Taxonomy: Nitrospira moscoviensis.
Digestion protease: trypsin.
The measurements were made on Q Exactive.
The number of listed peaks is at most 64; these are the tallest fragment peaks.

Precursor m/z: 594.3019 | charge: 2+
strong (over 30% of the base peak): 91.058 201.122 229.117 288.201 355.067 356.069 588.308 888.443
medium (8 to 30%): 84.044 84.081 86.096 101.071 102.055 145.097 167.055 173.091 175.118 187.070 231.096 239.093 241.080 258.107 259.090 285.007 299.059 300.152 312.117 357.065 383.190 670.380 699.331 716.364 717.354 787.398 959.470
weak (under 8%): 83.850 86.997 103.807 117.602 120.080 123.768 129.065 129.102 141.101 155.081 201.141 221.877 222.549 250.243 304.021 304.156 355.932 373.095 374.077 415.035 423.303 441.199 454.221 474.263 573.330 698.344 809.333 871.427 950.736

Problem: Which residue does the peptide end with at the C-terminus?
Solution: Arginine, written R.

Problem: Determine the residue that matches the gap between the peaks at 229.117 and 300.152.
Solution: The separation is 71.035, consistent with alanine (A) at residue mass 71.037.

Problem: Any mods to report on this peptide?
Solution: No, nothing to report.

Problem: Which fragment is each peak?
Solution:
imm. E-H2O: 84.04
imm. L/I: 86.10
imm. Q: 101.07
imm. E: 102.06
internal AT-CO: 145.10
internal AT-H2O: 155.08
internal AT: 173.09
y1: 175.12
a2: 201.12
b2: 229.12
y2: 288.20
b3: 300.15
b4-H2O: 383.19
b5-H2O: 454.22
y5: 588.31
y6-H2O: 698.34
y6-NH3: 699.33
y6: 716.36
y7: 787.40
y8-NH3: 871.43
y8: 888.44

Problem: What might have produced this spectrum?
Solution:
1. DLATAQGNELR | 99%